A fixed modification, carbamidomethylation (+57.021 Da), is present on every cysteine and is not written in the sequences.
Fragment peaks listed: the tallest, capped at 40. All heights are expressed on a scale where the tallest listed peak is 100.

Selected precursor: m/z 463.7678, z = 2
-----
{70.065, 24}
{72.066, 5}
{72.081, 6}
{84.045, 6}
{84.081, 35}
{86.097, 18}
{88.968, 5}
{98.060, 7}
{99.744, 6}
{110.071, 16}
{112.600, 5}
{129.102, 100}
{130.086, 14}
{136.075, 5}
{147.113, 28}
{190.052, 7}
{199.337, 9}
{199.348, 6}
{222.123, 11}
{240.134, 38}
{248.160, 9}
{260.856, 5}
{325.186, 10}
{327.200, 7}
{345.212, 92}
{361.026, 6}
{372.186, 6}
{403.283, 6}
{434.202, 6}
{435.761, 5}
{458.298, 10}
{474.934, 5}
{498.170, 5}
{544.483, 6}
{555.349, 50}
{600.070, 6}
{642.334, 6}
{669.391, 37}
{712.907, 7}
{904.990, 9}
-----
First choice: EKNPLPTK
Match confidence: near certain
Modified residues: none
Elemental formula: C41H71N11O13
Calculated mass: 925.5233 Da
Bonds covered: 6 of 7
Peak identities:
- 147.11: y1 +K
- 248.16: y2 +T
- 345.21: y3 +P
- 458.30: y4 +L
- 555.35: y5 +P
- 669.39: y6 +N
- 372.19: b3 +EKN
- 129.10: y1-H2O
- 130.09: y1-NH3
- 327.20: y3-H2O
- 240.13: b2-H2O
- 325.19: internal NPL
- 70.07: Imm-P
- 84.05: Imm-E-H2O
- 84.08: Imm-K-NH3
- 86.10: Imm-L/I

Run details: Sample organism: Schistosoma mansoni. Sample details: material: esophageal fragment of adult worm; time: adult, 45 days after mouse infection. Proteins were cut into peptides with trypsin. Measurements were performed with Q Exactive HF as the instrument.